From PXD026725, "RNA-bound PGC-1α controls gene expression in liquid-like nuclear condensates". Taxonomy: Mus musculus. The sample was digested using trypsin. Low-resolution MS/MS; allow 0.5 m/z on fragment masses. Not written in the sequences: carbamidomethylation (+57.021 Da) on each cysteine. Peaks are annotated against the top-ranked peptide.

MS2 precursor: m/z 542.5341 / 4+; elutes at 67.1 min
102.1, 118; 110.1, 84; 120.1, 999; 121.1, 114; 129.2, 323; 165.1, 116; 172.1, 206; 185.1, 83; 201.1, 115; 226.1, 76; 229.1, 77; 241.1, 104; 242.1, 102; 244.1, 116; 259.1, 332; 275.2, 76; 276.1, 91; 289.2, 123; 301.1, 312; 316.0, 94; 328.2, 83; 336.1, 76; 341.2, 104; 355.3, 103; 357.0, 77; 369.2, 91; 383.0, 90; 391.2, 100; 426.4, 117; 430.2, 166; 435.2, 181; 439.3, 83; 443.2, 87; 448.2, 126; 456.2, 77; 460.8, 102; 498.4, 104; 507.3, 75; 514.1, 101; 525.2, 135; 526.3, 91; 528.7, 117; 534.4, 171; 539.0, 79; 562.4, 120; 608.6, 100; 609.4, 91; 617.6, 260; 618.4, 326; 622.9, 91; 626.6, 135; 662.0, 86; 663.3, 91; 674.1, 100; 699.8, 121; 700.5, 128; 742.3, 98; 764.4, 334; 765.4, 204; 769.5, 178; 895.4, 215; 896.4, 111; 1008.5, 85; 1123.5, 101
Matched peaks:
| m/z | ion |
|---|---|
| 275.2 | y2 +KK |
| 435.2 | y3 +C |
| 534.4 | y4 +V |
| 663.3 | y5 +E |
| 764.4 | y6 +T |
| 895.4 | y7 +M |
| 448.2 | y7^2 |
| 1008.5 | y8 +L |
| 1123.5 | y9 +D |
| 562.4 | y9^2 |
| 626.6 | y10^2 +Q |
| 699.8 | y11^2 +F |
| 355.3 | b3 +LKL |
| 769.5 | b7 |
| 129.2 | y1-H2O |
| 120.1 | imm(F) |
| 765.4 | y6 M+1 |
| 896.4 | y7 M+1 |
Candidate: LKLVDEAFQDLMTEVCKK, 99%
Formula: C95H159N23O30S2
Precursor mass error: +0.4 ppm
Intensity explained: 40%
Backbone bonds with an ion: 11 of 17
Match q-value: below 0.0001
Protein: Myomesin-1 (Myom1, Q62234)
Location: 1423-1440
Precursor neutral mass: 2166.107 Da
Residues whose order the peaks leave open: L1-L3, V4-A7